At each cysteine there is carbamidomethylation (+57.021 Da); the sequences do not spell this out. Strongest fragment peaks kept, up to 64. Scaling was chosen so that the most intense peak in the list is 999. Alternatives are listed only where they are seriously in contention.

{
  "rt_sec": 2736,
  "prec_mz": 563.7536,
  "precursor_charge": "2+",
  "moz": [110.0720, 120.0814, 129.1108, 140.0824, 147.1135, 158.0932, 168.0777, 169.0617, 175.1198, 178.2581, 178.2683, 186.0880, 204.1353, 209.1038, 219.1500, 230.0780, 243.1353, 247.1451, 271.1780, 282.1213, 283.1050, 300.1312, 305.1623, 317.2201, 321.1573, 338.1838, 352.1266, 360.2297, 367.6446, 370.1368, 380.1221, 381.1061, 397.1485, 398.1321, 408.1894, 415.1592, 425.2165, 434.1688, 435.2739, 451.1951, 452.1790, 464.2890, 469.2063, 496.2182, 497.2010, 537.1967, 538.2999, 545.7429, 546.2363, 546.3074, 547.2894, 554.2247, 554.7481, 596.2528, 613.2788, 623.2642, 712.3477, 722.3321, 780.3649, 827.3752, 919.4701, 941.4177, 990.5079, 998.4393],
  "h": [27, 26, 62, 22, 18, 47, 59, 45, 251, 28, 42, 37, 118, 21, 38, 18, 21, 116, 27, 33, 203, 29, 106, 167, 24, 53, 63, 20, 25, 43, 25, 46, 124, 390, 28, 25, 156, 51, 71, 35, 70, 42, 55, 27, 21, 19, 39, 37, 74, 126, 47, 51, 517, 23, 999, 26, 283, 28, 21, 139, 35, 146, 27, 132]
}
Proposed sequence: QGNDVGMSYR
Chance of being right: 0.99
PTMs: none; Chemical formula: C45H71N15O17S; Calculated monoisotopic mass: 1125.4873 Da; Mass error: +4.7 ppm; Matched intensity: 67%; From protein: Peptide methionine sulfoxide reductase MsrA (msrAb, Q2K237); Precursor neutral mass: 1125.493 Da; Order not fixed by the main ion series: G6-M7
Matched peaks: {"175.1198": "y1 +R", "338.1838": "y2 +Y", "425.2165": "y3 +S", "613.2788": "y5 +GM", "712.3477": "y6 +V", "827.3752": "y7 +D", "941.4177": "y8 +N", "998.4393": "y9 +G", "186.0880": "b2 +QG", "300.1312": "b3 +N", "415.1592": "b4 +D", "321.1573": "y2-NH3", "408.1894": "y3-NH3", "596.2528": "y5-NH3", "168.0777": "b2-H2O", "169.0617": "b2-NH3", "282.1213": "b3-H2O", "283.1050": "b3-NH3", "397.1485": "b4-H2O", "398.1321": "b4-NH3", "496.2182": "b5-H2O", "497.2010": "b5-NH3", "554.2247": "b6-NH3", "158.0932": "a2", "554.7481": "precursor-H2O 2+", "230.0780": "int(ND)"}

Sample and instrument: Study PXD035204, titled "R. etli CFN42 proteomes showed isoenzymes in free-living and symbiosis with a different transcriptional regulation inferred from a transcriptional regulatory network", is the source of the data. The sample was obtained from Rhizobium etli CFN 42. The sample: strain: CFN42; material: bacteroids from root nodules; setting: symbiosis with Phaseolus vulgaris; time: 18 days post-inoculation. Digestion: trypsin. Acquisition: HCD on LTQ.